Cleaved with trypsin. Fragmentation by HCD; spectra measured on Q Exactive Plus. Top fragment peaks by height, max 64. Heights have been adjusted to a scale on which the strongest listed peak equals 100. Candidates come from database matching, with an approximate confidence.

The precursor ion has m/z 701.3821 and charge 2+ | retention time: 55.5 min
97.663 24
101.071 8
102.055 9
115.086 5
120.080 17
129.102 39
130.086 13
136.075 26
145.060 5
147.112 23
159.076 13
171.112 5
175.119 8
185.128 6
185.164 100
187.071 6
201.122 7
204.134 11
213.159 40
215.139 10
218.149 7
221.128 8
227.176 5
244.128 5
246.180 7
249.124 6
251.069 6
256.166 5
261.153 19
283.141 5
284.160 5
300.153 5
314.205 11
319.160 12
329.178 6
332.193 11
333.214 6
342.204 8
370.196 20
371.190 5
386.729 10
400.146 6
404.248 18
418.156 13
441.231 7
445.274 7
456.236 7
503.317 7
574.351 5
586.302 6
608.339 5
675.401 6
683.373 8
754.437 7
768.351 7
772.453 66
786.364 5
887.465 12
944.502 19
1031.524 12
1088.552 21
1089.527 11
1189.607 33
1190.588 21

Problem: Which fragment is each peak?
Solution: 147.112 is y1 +K; 246.180 is y2 +V; 333.214 is y3 +S; 404.248 is y4 +A; 503.317 is y5 +V; 574.351 is y6 +A; 675.401 is y7 +T; 772.453 is y8 +P; 386.729 is y8^2; 944.502 is y10 +GD; 1031.524 is y11 +S; 1088.552 is y12 +G; 1189.607 is y13 +T; 213.159 is b2 +VI; 314.205 is b3 +T; 129.102 is y1-H2O; 130.086 is y1-NH3; 754.437 is y8-H2O; 586.302 is y13-H2O^2; 185.164 is a2; 145.060 is internal GS; 159.076 is internal TG; 171.112 is internal AV; 215.139 is internal IT; 329.178 is internal AVAS

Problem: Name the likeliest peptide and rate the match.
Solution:
1. VITGSGDPTAVASVK	99%

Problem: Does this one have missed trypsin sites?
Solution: Missed cleavages: none.

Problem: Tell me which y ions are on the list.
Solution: y1, y2, y3, y4, y5, y6, y7, y8, y10, y11, y12 and y13.

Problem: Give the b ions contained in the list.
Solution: b2 and b3.